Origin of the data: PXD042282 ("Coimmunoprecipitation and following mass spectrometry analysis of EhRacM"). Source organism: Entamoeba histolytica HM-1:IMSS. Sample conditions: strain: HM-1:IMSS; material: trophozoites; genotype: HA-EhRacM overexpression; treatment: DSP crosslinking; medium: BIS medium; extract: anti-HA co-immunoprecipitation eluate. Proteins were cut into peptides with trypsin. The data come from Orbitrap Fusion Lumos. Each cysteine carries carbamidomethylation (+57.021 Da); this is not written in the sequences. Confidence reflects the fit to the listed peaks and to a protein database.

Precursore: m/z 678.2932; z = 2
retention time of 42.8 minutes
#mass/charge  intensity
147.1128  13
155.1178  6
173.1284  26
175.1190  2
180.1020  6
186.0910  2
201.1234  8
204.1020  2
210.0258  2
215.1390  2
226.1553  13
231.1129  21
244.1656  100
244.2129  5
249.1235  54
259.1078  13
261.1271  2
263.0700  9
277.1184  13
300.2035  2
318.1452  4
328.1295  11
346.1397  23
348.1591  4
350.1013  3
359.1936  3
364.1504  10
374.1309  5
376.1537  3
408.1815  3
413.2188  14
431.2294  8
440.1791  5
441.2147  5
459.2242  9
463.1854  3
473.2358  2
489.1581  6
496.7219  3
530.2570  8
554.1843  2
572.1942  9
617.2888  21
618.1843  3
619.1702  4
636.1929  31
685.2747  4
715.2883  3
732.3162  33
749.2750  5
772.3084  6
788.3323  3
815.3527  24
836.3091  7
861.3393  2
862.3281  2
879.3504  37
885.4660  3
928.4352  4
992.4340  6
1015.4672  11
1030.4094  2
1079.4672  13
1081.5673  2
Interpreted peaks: 147.1128 is y1 | 173.1284 is int. SI-CO | 201.1234 is int. SI | 226.1553 is y2-H2O | 244.1656 is y2 | 249.1235 is a2 | 259.1078 is b2-H2O | 261.1271 is int. IM(ox) | 263.0700 is int. M(ox)D | 277.1184 is b2 | 346.1397 is b3-H2O | 348.1591 is int. SIM(ox) | 350.1013 is int. M(ox)DS | 359.1936 is y3 | 364.1504 is b3 | 374.1309 is int. DSGN | 376.1537 is int. IM(ox)D | 408.1815 is y8-CH4SO^2 | 440.1791 is y8^2 | 459.2242 is b4-H2O | 463.1854 is int. SIM(ox)D | 473.2358 is y4 | 496.7219 is y9^2 | 530.2570 is y5 | 617.2888 is y6 | 715.2883 is y7-NH3 | 732.3162 is y7 | 815.3527 is y8-CH4SO | 861.3393 is y8-H2O | 862.3281 is y8-NH3 | 879.3504 is y8 | 928.4352 is y9-CH4SO | 992.4340 is y9 | 1015.4672 is y10-CH4SO | 1079.4672 is y10
Candidates:
  EFSIM(ox)DSGNDPK [99%]
Molecular formula: C56H86N14O23S | Theoretical neutral mass: 1354.5711 Da | Matched intensity: 73% | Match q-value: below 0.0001 | Source protein: Actin-related protein 3, putative (EHI_198930, C4LWT9) | Position in protein: 238-249 | Neutral mass: 1354.572 Da | Order not fixed by the main ion series: E1-F2